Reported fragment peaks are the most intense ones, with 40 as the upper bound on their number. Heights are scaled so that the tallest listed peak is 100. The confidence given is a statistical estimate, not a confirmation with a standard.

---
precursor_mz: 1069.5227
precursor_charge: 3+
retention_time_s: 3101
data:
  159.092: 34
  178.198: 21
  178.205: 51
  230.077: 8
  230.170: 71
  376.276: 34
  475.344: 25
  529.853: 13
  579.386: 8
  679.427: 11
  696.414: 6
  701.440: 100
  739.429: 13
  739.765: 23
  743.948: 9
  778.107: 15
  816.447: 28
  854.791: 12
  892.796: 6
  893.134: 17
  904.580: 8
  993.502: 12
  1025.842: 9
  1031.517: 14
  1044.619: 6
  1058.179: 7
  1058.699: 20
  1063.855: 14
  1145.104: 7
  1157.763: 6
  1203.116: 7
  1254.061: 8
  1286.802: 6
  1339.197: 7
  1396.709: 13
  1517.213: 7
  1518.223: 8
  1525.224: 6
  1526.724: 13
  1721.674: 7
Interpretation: DNWDDDDDENK[+229.1629]EEAEVK[+229.1629]PEVK[+229.1629] (90%)
Chemical formula: C128[13C]12H215N30[15N]3O52
Precursor error: -1.4 ppm
Intensity explained: 52%
Bonds covered: 9 of 20
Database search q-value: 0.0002
Order not fixed by the main ion series: D1-N2, W3-E12, P18-E19
Identified fragments: 701.440: y4 | 230.170: intact tag | 159.092: W immonium | 376.276: y1 | 475.344: y2 | 1058.699: y5 | 1063.855: p-NH3^3 | 529.853: y5^2 | 679.427: y8^2 | 743.948: y9^2 | 230.077: b2 | 579.386: y6^2 | 1157.763: y6 | 1286.802: y7

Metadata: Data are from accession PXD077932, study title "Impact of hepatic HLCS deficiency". Derived from Mus musculus. Recorded for this sample: run type: fraction series; material: liver; genotype: Hlcs floxed; time: 24 h fasted; tmt mix: eGFP-injected control and iCre-injected Hlcs liver knockout; fraction: 10. The proteins were cleaved with trypsin. Instrument: Orbitrap Fusion Lumos; fragmentation: HCD.